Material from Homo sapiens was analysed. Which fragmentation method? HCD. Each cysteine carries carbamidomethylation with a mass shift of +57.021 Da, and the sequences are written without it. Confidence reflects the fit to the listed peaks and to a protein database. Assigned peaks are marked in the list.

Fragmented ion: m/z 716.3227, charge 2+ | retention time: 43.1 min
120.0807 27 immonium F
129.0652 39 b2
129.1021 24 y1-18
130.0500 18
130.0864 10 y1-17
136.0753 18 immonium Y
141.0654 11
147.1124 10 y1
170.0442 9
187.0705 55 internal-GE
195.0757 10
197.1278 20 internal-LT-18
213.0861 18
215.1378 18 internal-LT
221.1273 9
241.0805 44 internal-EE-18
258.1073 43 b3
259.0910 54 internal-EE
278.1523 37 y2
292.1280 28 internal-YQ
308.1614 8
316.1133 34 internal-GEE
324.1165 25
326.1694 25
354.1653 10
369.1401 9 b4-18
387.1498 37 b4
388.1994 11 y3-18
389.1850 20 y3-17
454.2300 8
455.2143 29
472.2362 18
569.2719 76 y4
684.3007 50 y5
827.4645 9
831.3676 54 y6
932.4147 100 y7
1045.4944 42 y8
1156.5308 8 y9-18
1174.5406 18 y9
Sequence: AGEELTFDYQMK 99%
Mods: none | Calculated mass: 1430.6388 Da | Error: -5.5 ppm | Explained intensity: 81% | Cleavages seen: 9 of 11 | Order taken from the database: A1-G2, Y9-Q10